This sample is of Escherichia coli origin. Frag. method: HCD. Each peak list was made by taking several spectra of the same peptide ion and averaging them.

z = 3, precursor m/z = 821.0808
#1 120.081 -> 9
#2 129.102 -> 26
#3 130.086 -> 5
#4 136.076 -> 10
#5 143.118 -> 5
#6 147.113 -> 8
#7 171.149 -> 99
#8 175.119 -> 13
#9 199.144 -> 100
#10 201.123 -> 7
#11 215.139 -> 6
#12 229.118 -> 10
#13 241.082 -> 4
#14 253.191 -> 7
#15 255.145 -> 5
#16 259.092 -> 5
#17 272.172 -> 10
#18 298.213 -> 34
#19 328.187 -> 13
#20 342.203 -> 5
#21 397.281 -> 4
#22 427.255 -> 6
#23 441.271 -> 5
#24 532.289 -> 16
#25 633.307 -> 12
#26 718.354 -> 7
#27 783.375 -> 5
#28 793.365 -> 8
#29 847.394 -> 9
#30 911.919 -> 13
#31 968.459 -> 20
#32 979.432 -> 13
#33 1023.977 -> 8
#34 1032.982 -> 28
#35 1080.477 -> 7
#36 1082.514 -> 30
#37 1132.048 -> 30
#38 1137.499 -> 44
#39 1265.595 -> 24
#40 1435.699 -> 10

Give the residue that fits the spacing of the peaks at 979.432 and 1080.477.
Observed difference: 101.045. Matching residue: threonine (T). Residue mass: 101.048.

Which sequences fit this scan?
VVVVELEEEGIKGTGEC(+57.02)TPYPR (confidence 0.99)

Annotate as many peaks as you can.
136.076 [Imm-Y]; 171.149 [a2]; 175.119 [y1]; 199.144 [b2]; 201.123 [internal VE-CO]; 229.118 [internal VE]; 241.082 [internal EE-H2O]; 255.145 [y2-NH3]; 259.092 [internal EE]; 272.172 [y2]; 298.213 [b3]; 328.187 [internal VVE]; 342.203 [internal VEL]; 397.281 [b4]; 427.255 [internal VVVE]; 441.271 [internal VVEL]; 532.289 [y4]; 633.307 [y11^2]; 718.354 [y13^2]; 793.365 [y6]; 847.394 [y15^2]; 911.919 [y16^2]; 968.459 [y17^2]; 979.432 [y8]; 1023.977 [y18-H2O^2]; 1032.982 [y18^2]; 1080.477 [y9]; 1082.514 [y19^2]; 1132.048 [y20^2]; 1137.499 [y10]; 1265.595 [y11]; 1435.699 [y13]

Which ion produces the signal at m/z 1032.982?
Peak m/z 1032.982 -> y18^2: the last 18 residues (ELEEEGIKGTGECTPYPR), charge 2+.

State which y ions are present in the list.
y1, y2, y4, y6, y8, y9, y10, y11, y13, y15, y16, y17, y18, y19 and y20.

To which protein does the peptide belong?
L-Ala-D/L-Glu epimerase (ycjG, P51981), residues 29 to 50.

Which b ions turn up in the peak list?
b2, b3 and b4.